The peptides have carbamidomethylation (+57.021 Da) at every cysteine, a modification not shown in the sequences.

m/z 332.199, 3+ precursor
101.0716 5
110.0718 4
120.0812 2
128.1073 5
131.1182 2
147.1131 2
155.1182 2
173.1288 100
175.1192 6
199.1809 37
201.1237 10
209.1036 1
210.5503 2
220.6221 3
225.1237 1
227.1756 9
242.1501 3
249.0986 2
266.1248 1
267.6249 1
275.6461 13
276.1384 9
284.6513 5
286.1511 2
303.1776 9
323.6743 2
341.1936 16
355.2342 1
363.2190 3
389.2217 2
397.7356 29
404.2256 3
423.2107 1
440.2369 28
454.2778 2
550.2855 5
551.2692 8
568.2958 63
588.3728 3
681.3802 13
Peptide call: SLLIQHQR, very strong
Bonds covered: 7 of 7
Source protein: Zinc finger protein 624 (ZNF624, Q9P2J8)
Protein positions: 289-296
Observed mass: 993.575 Da
Peak annotations:
175.12  y1
303.18  y2
440.24  y3
220.62  y3++
568.30  y4
284.65  y4++
681.38  y5
341.19  y5++
397.74  y6++
454.28  y7++
201.12  b2
286.15  y2-NH3
423.21  y3-NH3
550.29  y4-H2O
551.27  y4-NH3
276.14  y4-NH3++
389.22  y6-NH3++
173.13  a2
199.18  internal-LL-CO
227.18  internal-LL
242.15  internal-IQ
266.12  internal-QH
355.23  internal-LIQ
101.07  imm(Q)
110.07  imm(H)

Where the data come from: organism=Homo sapiens. U2OS cells expressing lysine-deficient tagged SUMO; SUMO conjugates purified, digested, SUMO-modified peptides enriched and analysed unfractionated and in fractions by nanoLC-MS/MS on a Q Exactive HF. Recorded for this sample: strain: U2OS; material: cells; method: Q Exactive HF; fraction: F5. The protein sample was treated with trypsin for digestion. Spectra were acquired by HCD fragmentation.